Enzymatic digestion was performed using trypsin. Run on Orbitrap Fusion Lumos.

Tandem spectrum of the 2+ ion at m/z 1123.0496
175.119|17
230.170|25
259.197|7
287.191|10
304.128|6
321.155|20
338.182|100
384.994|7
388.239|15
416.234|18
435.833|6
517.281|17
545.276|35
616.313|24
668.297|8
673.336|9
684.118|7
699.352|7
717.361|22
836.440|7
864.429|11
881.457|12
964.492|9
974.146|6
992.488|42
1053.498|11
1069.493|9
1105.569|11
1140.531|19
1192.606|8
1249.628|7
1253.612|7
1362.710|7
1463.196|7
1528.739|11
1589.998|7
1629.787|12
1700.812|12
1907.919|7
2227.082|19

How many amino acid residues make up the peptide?
The peptide has 18 residues.

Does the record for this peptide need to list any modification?
Yes (a TMT 6/10/11-plex tag on the N-terminus).

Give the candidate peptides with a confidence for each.
(tmt)-GEEATFQISGLQSNTDYR
Conf.: 0.99

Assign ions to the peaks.
175.12 -> y1, 230.17 -> whole tag, 259.20 -> a1, 287.19 -> b1, 321.16 -> y2-NH3, 338.18 -> y2, 388.24 -> a2, 416.23 -> b2, 517.28 -> a3, 545.28 -> b3, 616.31 -> b4, 668.30 -> y5, 699.35 -> b5-H2O, 717.36 -> b5, 836.44 -> a6, 864.43 -> b6, 964.49 -> a7, 992.49 -> b7, 1053.50 -> y9, 1105.57 -> b8, 1140.53 -> y10, 1192.61 -> b9, 1249.63 -> b10, 1253.61 -> y11, 1362.71 -> b11, 1528.74 -> y13, 1629.79 -> y14, 1700.81 -> y15, 1907.92 -> b16

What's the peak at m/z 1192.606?
You are looking at b9 at m/z 1192.606, which corresponds to the first 9 residues (GEEATFQIS), charge 1+.